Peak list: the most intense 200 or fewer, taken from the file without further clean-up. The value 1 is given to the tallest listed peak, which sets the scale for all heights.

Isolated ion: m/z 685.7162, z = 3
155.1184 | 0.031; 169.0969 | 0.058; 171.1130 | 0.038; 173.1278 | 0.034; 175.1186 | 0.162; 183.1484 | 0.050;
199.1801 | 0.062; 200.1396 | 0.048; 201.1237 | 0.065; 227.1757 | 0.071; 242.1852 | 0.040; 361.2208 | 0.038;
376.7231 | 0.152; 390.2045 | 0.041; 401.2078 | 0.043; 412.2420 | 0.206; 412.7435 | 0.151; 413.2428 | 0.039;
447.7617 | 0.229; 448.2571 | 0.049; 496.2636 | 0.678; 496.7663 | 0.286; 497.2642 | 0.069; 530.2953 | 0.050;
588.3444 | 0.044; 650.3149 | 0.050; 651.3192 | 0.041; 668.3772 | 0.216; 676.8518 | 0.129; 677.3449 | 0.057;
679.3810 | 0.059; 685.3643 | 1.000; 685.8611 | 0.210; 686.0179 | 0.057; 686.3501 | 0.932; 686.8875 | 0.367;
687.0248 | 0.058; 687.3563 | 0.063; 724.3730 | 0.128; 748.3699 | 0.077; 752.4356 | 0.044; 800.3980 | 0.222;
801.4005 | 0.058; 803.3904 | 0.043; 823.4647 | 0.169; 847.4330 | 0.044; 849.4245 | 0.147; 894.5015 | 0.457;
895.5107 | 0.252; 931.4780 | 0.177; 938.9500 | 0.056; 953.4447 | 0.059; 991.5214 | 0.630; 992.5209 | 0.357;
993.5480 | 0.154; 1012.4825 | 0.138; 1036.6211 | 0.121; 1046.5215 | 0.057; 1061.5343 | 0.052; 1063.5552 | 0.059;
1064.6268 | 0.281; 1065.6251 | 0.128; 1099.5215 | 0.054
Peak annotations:
y1 +R	175.1186
y6	668.3772
y9 +PPE	991.5214
y9++	496.2636
b8	752.4356
b8++	376.7231
b9 +A	823.4647
b9++	412.2420
b10 +A	894.5015
b10++	447.7617
b12 +VA	1064.6268
y7-H2O++	390.2045
a12	1036.6211
internal AP	169.0969
internal AV	171.1130
b9++ 13C	412.7435
b9++ 13C2	413.2428
y9++ 13C	496.7663
y9++ 13C2	497.2642
b10 13C	895.5107
y9 13C	992.5209
b12 13C	1065.6251
Rank 1: VRPGSALAAAVAPPEPAEPVR (90%)
PTMs: none
Mass error: -0.2 ppm
Share of listed intensity explained: 48%
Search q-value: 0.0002
Protein match: G protein-regulated inducer of neurite outgrowth 1 (GPRIN1, Q7Z2K8)
Protein's organism: Homo sapiens
Measured neutral mass: 2054.127 Da
Order not shown by the fragments: V1-A8, V11-A12, P13-E15, P16-V20

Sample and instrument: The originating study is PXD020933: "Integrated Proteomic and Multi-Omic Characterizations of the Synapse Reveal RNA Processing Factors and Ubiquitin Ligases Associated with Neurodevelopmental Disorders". The study covers Homo sapiens and Mus musculus. Recorded for this sample: material: fetal cortex; time: third trimester; extract: postsynaptic density fraction. Peptides were produced with trypsin as the protease. Which instrument and fragmentation? Q Exactive and HCD.